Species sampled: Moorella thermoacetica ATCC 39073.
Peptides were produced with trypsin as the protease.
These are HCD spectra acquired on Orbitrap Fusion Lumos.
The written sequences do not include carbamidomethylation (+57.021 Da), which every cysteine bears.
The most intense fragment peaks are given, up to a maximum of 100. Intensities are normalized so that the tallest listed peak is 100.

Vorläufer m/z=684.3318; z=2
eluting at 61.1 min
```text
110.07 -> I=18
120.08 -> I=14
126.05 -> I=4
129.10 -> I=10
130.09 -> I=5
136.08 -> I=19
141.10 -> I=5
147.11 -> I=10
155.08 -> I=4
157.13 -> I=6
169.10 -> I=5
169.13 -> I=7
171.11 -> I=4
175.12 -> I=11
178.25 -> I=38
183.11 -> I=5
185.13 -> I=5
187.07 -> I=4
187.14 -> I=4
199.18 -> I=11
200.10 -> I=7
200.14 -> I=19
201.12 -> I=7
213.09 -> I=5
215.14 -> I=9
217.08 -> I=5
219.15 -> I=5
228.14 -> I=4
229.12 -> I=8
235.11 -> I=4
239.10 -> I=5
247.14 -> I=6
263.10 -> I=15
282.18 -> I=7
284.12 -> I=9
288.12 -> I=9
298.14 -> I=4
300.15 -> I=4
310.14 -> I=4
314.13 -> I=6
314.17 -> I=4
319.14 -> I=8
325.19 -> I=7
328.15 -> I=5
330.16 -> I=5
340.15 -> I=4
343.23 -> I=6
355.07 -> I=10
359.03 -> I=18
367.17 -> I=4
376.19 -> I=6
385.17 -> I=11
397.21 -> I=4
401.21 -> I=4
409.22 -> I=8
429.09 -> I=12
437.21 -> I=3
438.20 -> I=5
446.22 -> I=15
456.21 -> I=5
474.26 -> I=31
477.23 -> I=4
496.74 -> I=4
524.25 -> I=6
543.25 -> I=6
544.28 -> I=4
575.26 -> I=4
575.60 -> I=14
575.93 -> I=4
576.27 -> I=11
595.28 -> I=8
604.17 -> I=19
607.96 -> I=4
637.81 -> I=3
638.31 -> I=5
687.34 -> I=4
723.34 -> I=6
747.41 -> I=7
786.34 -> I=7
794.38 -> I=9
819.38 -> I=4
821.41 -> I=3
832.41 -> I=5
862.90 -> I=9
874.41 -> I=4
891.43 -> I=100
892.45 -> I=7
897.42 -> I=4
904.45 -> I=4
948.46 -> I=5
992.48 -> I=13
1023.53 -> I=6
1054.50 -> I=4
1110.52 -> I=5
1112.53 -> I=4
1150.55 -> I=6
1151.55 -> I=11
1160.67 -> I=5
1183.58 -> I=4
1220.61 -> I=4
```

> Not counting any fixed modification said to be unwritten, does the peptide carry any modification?
No.

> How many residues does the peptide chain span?
The peptide has 12 residues.

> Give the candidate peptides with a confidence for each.
FDLTPAQADAYR
Reliability: 99%

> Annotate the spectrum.
y1 at 175.12 | y3 at 409.22 | y4 at 524.25 | y5 at 595.28 | y6 at 723.34 | y7 at 794.38 | y8 at 891.43 | y8 2+ at 446.22 | y9 at 992.48 | y9 2+ at 496.74 | b2 at 263.10 | b3 at 376.19 | b4 at 477.23 | y8-NH3 at 874.41 | y8-H2O 2+ at 437.21 | y10-H2O 2+ at 544.28 | a2 at 235.11 | DLT internal at 330.16 | immonium F at 120.08 | immonium Y at 136.08

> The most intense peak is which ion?
m/z 891.43, ion y8, the last 8 residues (PAQADAYR), charge 1+.

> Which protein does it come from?
DEAD/DEAH box helicase-like protein (Moth_0224, Q2RLY0), residues 99 to 110 (not unique: other genes encoding it, 1).